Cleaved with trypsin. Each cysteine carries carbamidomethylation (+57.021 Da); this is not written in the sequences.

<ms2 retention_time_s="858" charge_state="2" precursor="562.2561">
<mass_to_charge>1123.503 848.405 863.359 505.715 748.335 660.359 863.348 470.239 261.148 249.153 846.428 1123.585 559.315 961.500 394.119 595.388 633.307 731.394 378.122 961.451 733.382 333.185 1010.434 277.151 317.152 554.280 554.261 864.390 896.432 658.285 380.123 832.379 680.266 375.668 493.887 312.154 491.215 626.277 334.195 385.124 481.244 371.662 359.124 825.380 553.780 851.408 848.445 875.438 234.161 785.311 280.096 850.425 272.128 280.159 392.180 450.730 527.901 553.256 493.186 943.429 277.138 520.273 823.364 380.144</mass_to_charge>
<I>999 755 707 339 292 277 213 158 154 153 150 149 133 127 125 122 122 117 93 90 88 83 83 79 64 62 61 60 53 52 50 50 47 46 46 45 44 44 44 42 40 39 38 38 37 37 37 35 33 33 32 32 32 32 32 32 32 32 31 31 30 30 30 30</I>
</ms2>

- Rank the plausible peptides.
  LFDDYHASR - confident, 99%

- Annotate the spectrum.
  prec = 1123.50; y7 = 863.36; y8^2+ = 505.72; y6 = 748.34; y4 = 470.24; internal DDY = 394.12; y5 = 633.31; y3 = 333.19; y8 = 1010.43; y5^2+ = 317.15; b4 = 491.22; prec-H2O^2+ = 553.26